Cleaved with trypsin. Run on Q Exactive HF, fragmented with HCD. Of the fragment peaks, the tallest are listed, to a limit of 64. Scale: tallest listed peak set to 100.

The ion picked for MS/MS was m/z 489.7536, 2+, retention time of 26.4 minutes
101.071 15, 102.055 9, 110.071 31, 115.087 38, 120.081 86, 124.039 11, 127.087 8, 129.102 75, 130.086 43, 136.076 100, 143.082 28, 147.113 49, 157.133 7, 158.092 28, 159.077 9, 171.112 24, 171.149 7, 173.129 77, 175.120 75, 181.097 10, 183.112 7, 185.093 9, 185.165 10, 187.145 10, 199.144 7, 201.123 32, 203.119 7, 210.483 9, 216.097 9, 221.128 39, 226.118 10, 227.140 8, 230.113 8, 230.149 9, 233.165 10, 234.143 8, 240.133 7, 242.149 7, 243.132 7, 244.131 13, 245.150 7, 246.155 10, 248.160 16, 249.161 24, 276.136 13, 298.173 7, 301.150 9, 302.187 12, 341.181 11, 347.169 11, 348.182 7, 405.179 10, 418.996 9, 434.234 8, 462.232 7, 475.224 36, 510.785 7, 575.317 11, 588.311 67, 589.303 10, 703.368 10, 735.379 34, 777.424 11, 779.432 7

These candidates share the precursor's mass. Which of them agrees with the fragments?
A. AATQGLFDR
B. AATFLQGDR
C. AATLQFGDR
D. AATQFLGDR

Choice B (AATFLQGDR). Count of matched b and y ions: 4 for A, 7 for B, 5 for C and 5 for D.

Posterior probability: 99%
Peak identities: immonium F (120.081) | y1 (175.120) | y5 (588.311) | a2 (115.087) | y4 (475.224) | y6 (735.379) | y1-NH3 (158.092) | b2 (143.082) | immonium Q (101.071) | b3 (244.131) | y3 (347.169) | b3-H2O (226.118)